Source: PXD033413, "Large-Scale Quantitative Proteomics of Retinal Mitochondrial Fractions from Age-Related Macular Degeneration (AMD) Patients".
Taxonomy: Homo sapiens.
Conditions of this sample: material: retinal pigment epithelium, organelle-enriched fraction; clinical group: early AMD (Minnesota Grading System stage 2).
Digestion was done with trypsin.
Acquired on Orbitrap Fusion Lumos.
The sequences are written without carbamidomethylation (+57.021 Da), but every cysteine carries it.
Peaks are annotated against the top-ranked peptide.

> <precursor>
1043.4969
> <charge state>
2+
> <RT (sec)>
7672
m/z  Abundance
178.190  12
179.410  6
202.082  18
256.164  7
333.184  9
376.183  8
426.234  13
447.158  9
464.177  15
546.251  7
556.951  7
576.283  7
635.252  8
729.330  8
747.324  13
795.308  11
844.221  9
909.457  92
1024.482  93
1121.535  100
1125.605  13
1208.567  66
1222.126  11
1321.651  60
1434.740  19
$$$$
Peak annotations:
576.283: y4
909.457: y7 +SVF
1024.482: y8 +N[Deamidated]
1121.535: y9 +P
1208.567: y10 +S
1321.651: y11 +I
1434.740: y12 +L
202.082: b2 +SN
464.177: b4 +FD
747.324: b7-18
546.251: int. PN[Deamidated]SVF
Match: SNFDSTLISPN[Deamidated]SVFSQWR
Match confidence: 98%
Calculated monoisotopic mass: 2084.9803 Da; Precursor mass error: -0.5 ppm; Bond coverage: 9 of 17; From protein: 5,6-dihydroxyindole-2-carboxylic acid oxidase (TYRP1, P17643); Location: 270-287; Protein's organism: Homo sapiens; Measured neutral mass: 2084.979 Da; Stretches of unproven order: S1-N2, F3-D4, S5-T6, S12-F14, S15-R18